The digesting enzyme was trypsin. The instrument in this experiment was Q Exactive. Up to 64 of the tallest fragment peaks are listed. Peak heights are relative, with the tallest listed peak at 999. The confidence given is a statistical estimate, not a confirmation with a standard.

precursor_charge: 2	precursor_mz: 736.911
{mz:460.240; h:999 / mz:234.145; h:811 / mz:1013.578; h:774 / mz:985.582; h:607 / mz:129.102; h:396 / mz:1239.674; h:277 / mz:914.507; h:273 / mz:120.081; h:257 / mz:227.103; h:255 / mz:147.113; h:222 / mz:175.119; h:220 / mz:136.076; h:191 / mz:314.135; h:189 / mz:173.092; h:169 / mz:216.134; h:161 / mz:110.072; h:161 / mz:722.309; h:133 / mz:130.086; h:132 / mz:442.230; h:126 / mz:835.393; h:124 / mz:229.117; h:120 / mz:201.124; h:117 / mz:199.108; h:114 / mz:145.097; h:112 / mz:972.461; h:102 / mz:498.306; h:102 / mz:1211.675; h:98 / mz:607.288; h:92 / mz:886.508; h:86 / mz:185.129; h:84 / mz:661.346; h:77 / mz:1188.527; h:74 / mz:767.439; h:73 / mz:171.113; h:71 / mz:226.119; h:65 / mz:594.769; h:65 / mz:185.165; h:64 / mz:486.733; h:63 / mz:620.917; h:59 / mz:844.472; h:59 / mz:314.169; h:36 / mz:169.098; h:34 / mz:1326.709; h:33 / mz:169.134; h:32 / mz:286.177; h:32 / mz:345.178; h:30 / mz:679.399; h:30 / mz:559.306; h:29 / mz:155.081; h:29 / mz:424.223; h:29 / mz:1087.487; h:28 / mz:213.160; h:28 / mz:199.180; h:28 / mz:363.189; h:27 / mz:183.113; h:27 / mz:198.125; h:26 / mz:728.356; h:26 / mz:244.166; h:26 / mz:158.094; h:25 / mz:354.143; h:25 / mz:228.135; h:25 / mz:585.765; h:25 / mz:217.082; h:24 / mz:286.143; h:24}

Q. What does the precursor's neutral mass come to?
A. M = (m/z − 1.00728) × 2 = 1471.807 Da.

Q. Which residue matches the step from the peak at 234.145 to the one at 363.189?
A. The gap comes to 129.044. The residue that fits is glutamate (E), residue mass 129.043.

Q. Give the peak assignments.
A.
y1+ 147.113
y2+ 234.145
y3+ 363.189
y4+ 460.240
y5+ 559.306
y12++ 679.399
b2+ 229.117
b4+ 498.306
b7+ 767.439
b8+ 914.507
b9+ 1013.578
b11+ 1239.674
b12+ 1326.709
y1-H2O+ 129.102
y1-NH3+ 130.086
y2-H2O+ 216.134
y3-H2O+ 345.178
y4-H2O+ 442.230
a2+ 201.124
a9+ 985.582
a11+ 1211.675
internal-AT-CO 145.097
internal-AT-H2O 155.081
internal-PA 169.098
internal-AT 173.092
internal-PE-CO 199.108
internal-ES 217.082
internal-PE 227.103
internal-PES 314.135
imm(F) 120.081

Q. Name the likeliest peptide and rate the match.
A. DLLRPATFVPESK
Chance of being right: 0.99
Also possible: nothing close

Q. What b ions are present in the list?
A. b2, b4, b7, b8, b9, b11 and b12.

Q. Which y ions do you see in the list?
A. y1, y2, y3, y4, y5 and y12.